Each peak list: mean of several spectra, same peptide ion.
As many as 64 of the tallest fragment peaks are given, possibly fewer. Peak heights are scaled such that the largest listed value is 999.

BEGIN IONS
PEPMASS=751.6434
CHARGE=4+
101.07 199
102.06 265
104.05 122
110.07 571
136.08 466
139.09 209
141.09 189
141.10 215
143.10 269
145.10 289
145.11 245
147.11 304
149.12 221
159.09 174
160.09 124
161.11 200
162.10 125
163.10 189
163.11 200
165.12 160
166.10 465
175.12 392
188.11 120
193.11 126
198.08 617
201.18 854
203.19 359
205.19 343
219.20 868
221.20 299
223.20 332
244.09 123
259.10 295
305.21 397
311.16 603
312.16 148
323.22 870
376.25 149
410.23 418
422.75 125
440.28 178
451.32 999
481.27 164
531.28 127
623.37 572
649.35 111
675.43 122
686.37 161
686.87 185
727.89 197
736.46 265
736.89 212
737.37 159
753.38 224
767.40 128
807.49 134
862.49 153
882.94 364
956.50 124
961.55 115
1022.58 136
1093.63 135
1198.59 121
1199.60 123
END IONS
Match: [iTRAQ8plex]-QRPAPTTDAETYEFINELGDK[iTRAQ8plex]
Posterior probability: 90%
Also possible: none found
Mods: an iTRAQ 8-plex tag on the N-terminus and an iTRAQ 8-plex tag on K21
Theoretical neutral mass: 3002.5447 Da
Intensity explained: 27%
Source protein: Formate hydrogenlyase subunit 5 (hycE, P16431)
Residues: 157-177
Order taken from the database: Q1-E10, Y12-E13, I15-E17, G19-D20
Peak annotations: y1 (451.32); y3 (623.37); y4 (736.46); b10^2 (686.37); b11^2 (736.89); b13^2 (882.94); b14^2 (956.50); y6-18 (961.55); y6-18^2 (481.27); y19-17^2 (1199.60); b11-18^2 (727.89); imm(Q) (101.07); imm(E) (102.06); imm(Y) (136.08); whole tag (305.21); b10^2+i (686.87)

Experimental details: The material is from Escherichia coli. Fragmentation was carried out by HCD.